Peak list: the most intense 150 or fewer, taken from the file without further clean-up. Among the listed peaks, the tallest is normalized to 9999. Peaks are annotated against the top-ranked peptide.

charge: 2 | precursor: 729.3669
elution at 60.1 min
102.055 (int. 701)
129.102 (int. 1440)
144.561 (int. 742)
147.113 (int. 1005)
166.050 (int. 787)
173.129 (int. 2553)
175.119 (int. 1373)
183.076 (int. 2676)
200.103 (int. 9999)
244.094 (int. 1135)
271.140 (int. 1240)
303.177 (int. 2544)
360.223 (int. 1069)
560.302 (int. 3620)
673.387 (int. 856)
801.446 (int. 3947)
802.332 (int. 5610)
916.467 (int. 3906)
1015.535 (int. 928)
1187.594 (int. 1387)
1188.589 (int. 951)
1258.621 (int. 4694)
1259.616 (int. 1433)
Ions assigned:
| m/z | ion |
|---|---|
| 147.113 | y1 |
| 360.223 | y3 |
| 560.302 | y5 |
| 673.387 | y6 |
| 801.446 | y8 |
| 916.467 | y9 |
| 1015.535 | y10 |
| 1187.594 | y12 |
| 1258.621 | y13 |
| 200.103 | b2 |
| 271.140 | b3 |
| 129.102 | y1-H2O |
| 183.076 | b2-NH3 |
| 244.094 | int. EN |
| 102.055 | E immonium |
| 1188.589 | y12 M+1 |
| 1259.616 | y13 M+1 |
Assignment: AQAGDVDGAIAENVK
Posterior probability: 0.99
Mods: none
Chemical formula: C60H100N18O24
Calculated monoisotopic mass: 1456.7158 Da
Explained intensity: 75%
Bonds covered: 9 of 14
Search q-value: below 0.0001
Order taken from the database: A1-Q2, G4-D5, G8-A9, A11-E12, N13-V14

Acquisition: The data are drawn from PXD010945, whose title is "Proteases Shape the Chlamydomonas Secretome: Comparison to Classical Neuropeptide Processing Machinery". Sample organism: Chlamydomonas reinhardtii. Experimental condition: material: soluble secretome of mating gametes; extract: SDS-PAGE gel slice, tryptic digest. Protein digestion was performed with trypsin. Spectra were acquired on Orbitrap Fusion.